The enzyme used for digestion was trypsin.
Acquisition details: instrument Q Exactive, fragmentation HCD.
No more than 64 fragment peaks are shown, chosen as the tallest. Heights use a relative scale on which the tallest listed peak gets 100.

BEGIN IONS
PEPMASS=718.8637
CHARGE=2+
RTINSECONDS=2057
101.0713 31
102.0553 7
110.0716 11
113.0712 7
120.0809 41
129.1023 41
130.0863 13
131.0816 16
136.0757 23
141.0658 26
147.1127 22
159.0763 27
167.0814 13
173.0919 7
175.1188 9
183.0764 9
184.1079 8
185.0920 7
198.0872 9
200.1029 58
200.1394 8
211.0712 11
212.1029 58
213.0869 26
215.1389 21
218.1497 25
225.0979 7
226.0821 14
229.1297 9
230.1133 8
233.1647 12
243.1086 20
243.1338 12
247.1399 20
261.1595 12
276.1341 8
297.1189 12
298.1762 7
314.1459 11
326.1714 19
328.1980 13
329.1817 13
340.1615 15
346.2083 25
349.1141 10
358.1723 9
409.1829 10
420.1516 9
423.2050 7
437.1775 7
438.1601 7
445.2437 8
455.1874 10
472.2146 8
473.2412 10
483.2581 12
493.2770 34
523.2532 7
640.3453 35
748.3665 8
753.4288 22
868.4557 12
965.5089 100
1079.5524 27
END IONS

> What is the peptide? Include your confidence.
  GTAQNPDIFFQAK	99%

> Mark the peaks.
m/z 101.0713: imm Q
m/z 120.0809: imm F
m/z 129.1023: y1-H2O
m/z 130.0863: y1-NH3
m/z 131.0816: a2
m/z 141.0658: b2-H2O
m/z 147.1127: y1
m/z 159.0763: b2
m/z 173.0919: TA internal
m/z 185.0920: PD-CO internal
m/z 200.1029: AQ internal
m/z 200.1394: y2-H2O
m/z 212.1029: b3-H2O
m/z 213.0869: PD internal
m/z 218.1497: y2
m/z 230.1133: b3
m/z 233.1647: IF-CO internal
m/z 243.1086: QN internal
m/z 261.1595: IF internal
m/z 276.1341: FQ internal
m/z 314.1459: AQN internal
m/z 326.1714: PDI internal
m/z 328.1980: y3-H2O
m/z 329.1817: y3-NH3
m/z 340.1615: b4-H2O
m/z 346.2083: y3
m/z 358.1723: b4
m/z 423.2050: FFQ internal
m/z 455.1874: b5-NH3
m/z 472.2146: b5
m/z 473.2412: PDIF internal
m/z 483.2581: y8(2+)
m/z 493.2770: y4
m/z 523.2532: DIFF internal
m/z 640.3453: y5
m/z 748.3665: PDIFFQ internal
m/z 753.4288: y6
m/z 868.4557: y7
m/z 965.5089: y8
m/z 1079.5524: y9

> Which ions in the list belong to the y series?
y1, y2, y3, y4, y5, y6, y7, y8 and y9.

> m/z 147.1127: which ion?
m/z 147.1127, ion y1, the last residue (K), charge 1+.